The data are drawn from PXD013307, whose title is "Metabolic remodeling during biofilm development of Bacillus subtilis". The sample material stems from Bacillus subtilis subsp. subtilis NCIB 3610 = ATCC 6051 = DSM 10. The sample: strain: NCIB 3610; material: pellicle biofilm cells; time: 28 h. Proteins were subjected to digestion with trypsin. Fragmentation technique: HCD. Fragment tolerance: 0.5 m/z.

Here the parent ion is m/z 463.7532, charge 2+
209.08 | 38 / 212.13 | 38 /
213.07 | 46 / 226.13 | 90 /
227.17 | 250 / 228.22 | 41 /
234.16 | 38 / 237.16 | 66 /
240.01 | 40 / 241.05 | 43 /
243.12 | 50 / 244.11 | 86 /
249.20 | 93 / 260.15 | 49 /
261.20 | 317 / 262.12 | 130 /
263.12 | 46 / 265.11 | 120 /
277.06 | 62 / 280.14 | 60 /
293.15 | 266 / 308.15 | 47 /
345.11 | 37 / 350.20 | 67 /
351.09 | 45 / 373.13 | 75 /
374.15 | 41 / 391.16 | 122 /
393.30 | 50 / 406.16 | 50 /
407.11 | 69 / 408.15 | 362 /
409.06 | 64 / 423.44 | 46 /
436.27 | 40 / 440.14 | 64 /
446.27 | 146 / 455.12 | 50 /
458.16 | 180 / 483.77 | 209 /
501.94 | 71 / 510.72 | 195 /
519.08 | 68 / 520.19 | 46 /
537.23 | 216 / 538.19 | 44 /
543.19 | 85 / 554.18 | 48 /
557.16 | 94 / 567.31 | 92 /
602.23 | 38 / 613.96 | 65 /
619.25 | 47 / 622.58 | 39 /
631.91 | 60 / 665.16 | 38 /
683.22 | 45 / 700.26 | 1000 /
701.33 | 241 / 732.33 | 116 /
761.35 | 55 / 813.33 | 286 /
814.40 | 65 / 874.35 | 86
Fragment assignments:
b2-H2O: 209.08
b2: 227.17
y2-H2O: 243.12
y2-NH3: 244.11
y2: 261.20
y3-NH3: 391.16
y3: 408.15
y3 isotope: 409.06
y4: 537.23
y4 isotope: 538.19
y5-NH3: 683.22
y5: 700.26
y5 isotope: 701.33
y6: 813.33
y6 isotope: 814.40
Candidate peptides:
* LLYEFNK (very high)
Formula: C45H67N9O12 | Theoretical neutral mass: 925.4909 Da | Share of listed intensity explained: 46% | Protein: Plipastatin synthase subunit A (ppsA, P39845) | Species: Bacillus subtilis | Neutral mass: 925.492 Da | Order not shown by the fragments: N6-K7